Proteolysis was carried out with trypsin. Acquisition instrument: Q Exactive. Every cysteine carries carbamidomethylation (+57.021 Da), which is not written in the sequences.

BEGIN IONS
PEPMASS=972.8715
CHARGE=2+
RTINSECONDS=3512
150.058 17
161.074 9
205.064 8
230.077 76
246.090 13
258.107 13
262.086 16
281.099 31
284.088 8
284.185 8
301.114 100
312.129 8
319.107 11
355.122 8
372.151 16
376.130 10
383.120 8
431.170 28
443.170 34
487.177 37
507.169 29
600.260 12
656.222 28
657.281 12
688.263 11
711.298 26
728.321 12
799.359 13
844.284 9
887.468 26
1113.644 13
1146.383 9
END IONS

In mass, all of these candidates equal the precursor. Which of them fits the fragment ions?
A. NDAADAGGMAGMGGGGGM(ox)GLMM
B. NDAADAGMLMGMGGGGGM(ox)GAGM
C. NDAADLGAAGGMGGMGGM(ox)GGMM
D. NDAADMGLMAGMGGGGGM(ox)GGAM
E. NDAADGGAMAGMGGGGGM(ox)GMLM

Answer C: NDAADLGAAGGMGGMGGM(ox)GGMM. Matched b and y ion counts: 6 for A, 5 for B, 13 for C, 5 for D and 5 for E.

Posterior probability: 0.85
Lower-ranked matches: NDAADLGAAGGMGGM(ox)GGMGGMM (prob. 0.05)
Assignments for the leading candidate: y1 = 150.058; int(GM(ox)) = 205.064; b2 = 230.077; int(GGM) = 246.090; int(DAA) = 258.107; int(GGM(ox)) = 262.086; y2 = 281.099; b3-NH3 = 284.088; b3 = 301.114; int(GGM(ox)G) = 319.107; b4-NH3 = 355.122; b4 = 372.151; b5 = 487.177; b6 = 600.260; y7 = 656.222; b7 = 657.281; b8-NH3 = 711.298; b8 = 728.321; b9 = 799.359; y9 = 844.284; y13 = 1146.383